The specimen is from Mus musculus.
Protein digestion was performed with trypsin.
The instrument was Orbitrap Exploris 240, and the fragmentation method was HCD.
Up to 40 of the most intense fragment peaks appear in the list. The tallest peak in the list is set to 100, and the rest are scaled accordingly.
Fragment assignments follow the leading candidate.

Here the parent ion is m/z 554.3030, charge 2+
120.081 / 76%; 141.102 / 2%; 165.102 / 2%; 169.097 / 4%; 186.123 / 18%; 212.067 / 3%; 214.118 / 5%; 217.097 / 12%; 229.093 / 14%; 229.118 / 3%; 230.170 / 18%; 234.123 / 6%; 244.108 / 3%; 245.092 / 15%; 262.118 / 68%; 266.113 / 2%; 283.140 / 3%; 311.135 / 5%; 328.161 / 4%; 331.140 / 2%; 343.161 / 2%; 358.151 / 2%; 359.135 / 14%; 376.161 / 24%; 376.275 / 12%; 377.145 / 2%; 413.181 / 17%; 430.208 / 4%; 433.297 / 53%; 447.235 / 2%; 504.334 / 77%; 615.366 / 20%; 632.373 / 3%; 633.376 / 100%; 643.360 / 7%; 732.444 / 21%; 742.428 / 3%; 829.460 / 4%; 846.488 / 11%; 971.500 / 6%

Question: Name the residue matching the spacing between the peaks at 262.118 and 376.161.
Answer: The gap comes to 114.043. The residue that fits is asparagine (N), residue mass 114.043.

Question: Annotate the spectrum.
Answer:
376.275,y1 +K(tmt)
433.297,y2 +G
504.334,y3 +A
633.376,y4 +E
732.444,y5 +V
846.488,y6 +N
262.118,b2 +FN
376.161,b3 +N
615.366,y4-H2O
829.460,y6-NH3
244.108,b2-H2O
245.092,b2-NH3
358.151,b3-H2O
359.135,b3-NH3
234.123,a2
186.123,int NV-CO
214.118,int NV
229.093,int NN
229.118,int VE
328.161,int NNV
343.161,int NVE
120.081,Imm-F
230.170,intact tag

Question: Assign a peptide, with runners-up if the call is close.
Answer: FNNVEAGK(tmt)
Confidence: very strong
Other contenders: -

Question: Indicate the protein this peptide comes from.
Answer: Hydroxymethylglutaryl-CoA synthase, mitochondrial (Hmgcs2, P54869), residues 76 to 83.

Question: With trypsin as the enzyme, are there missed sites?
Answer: No site was missed.

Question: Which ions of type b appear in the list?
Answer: b2 and b3.

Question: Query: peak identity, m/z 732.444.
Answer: m/z 732.444 is labelled y5, which refers to the last 5 residues (VEAGK), charge 1+.